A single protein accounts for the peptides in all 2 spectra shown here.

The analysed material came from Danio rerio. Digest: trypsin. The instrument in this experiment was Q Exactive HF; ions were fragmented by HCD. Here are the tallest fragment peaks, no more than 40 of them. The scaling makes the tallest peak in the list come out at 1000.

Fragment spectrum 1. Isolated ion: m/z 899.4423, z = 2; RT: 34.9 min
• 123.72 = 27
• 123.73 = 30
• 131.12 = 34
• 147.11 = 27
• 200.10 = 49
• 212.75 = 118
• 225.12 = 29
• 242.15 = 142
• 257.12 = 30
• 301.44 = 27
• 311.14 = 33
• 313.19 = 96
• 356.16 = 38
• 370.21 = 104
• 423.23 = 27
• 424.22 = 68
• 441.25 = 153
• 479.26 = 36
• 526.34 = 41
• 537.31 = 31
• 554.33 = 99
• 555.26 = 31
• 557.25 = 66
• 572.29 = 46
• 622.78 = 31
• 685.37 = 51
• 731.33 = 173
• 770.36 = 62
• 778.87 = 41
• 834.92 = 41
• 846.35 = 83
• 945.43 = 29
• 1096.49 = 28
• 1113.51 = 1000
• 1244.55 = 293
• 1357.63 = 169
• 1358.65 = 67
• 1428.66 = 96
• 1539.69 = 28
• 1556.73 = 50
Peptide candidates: {"LQQALMPAVDHATC[Carbamidomethyl]SR": "99%"}
What each peak is:
- 200.10: int QA
- 225.12: b_2-NH3
- 242.15: b_2
- 257.12: int QQ
- 313.19: int QAL
- 370.21: b_3
- 423.23: b_4-H2O
- 424.22: b_4-NH3
- 441.25: b_4
- 526.34: a_5
- 537.31: b_5-NH3
- 554.33: b_5
- 557.25: y_10 2+
- 622.78: y_11 2+
- 685.37: b_6
- 731.33: y_6
- 770.36: y_14-NH3 2+
- 778.87: y_14 2+
- 846.35: y_7
- 945.43: y_8
- 1096.49: y_10-NH3
- 1113.51: y_10
- 1244.55: y_11
- 1357.63: y_12
- 1428.66: y_13
- 1539.69: y_14-NH3
- 1556.73: y_14

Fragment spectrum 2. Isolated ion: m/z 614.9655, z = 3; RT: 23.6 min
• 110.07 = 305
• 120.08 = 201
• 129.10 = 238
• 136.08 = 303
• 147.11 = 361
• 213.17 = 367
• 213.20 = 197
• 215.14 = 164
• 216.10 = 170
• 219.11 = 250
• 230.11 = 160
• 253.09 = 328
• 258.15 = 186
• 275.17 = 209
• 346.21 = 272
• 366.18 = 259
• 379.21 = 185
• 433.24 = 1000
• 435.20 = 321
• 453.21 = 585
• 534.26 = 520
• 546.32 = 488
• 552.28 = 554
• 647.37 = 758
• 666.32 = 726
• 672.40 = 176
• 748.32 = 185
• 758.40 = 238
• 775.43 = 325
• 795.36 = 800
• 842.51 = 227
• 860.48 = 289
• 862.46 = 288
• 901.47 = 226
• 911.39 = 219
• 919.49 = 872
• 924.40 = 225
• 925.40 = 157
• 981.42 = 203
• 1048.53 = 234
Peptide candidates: {"HDLSVNEEGSQTISAQK": "99%"}
What each peak is:
- 110.07: imm(H)
- 129.10: y_1-H2O
- 147.11: y_1
- 215.14: int TI
- 216.10: int SQ
- 230.11: int QT
- 253.09: b_2
- 258.15: y_2-NH3
- 275.17: y_2
- 346.21: y_3
- 366.18: b_3
- 379.21: y_7-H2O 2+
- 433.24: y_4
- 435.20: b_4-H2O
- 453.21: b_4
- 534.26: b_5-H2O
- 546.32: y_5
- 552.28: b_5
- 647.37: y_6
- 666.32: b_6
- 758.40: y_7-NH3
- 775.43: y_7
- 795.36: b_7
- 862.46: y_8
- 901.47: y_9-H2O
- 919.49: y_9
- 924.40: b_8
- 981.42: b_9
- 1048.53: y_10

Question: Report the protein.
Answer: Elastase 3 like isoform X1 (ela3l, A0A8M9QDY3).

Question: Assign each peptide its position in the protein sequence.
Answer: HDLSVNEEGSQTISAQK (88-104), LQQALMPAVDHATCSR (173-188).

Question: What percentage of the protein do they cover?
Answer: Residues covered: 33; residues in the protein: 270; coverage: 12%.